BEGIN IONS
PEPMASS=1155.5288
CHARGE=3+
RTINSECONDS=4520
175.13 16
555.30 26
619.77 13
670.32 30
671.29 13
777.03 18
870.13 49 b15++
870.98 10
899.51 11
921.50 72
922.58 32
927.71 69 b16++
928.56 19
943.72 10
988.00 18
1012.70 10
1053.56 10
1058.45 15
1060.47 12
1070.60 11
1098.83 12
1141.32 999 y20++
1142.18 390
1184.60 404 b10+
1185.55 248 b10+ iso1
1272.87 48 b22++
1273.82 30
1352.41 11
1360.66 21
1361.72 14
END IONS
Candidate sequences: {"RGFGFVEFEDPRDADDAVYELDGKELCSER": "uncertain"}
Precursor neutral mass: 3463.565 Da

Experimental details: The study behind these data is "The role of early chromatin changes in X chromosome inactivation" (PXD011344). Source species: Mus musculus. The sample: strain: TX1072 female embryonic stem cell line or derived clone; material: embryonic stem cell nuclear extract; extract: anti-FLAG immunoprecipitation, on-bead digest. Proteolysis: trypsin. The measurements used Orbitrap Fusion as the mass spectrometer and HCD for fragmentation. Fragment masses are of low resolution, good to about 0.5 m/z.